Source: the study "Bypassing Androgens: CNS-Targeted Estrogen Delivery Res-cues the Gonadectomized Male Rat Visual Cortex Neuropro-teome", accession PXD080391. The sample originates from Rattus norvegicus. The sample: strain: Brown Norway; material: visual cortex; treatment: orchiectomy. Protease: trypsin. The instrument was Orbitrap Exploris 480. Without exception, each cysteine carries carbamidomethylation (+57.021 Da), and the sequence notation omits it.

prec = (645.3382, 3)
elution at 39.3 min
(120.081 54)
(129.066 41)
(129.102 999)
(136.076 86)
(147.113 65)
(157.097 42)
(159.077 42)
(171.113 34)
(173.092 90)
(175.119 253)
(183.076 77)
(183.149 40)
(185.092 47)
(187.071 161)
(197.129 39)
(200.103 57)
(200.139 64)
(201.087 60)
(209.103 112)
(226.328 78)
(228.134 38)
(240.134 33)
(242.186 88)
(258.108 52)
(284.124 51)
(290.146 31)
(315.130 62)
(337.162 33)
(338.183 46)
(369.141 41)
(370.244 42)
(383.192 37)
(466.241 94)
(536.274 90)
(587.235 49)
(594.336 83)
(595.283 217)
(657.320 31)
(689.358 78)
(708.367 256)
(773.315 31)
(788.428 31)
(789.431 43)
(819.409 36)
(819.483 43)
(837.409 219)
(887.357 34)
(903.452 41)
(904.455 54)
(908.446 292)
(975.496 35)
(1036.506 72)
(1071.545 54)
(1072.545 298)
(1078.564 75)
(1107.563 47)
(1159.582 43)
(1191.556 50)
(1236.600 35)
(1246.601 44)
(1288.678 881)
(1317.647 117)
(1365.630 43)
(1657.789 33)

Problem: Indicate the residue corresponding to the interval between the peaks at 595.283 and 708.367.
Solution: The two peaks differ by 113.084; this matches leucine or isoleucine (L/I), residue mass 113.084.

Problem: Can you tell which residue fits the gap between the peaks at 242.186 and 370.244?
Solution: That is a gap of 128.058, so it matches glutamine (Q) (residue mass 128.059).

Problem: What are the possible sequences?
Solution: LKQAKEEAQAEIEQYR
Match confidence: 0.95

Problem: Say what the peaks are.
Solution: 908.446 = y7, 708.367 = y5, 175.119 = y1, 837.409 = y6, 595.283 = y4, 466.241 = y3, 242.186 = b2, 136.076 = immonium Y, 1036.506 = y8, 338.183 = y2, 1365.630 = y11, 370.244 = b3
Likely co-fragmented peptide: EAGEQVASSPADVAEKADR/3 at m/z 643.98, with 201.087 = b2, 258.108 = b3, 290.146 = y2, 689.358 = y6, 788.428 = y7, 903.452 = y8, 1071.545 = y10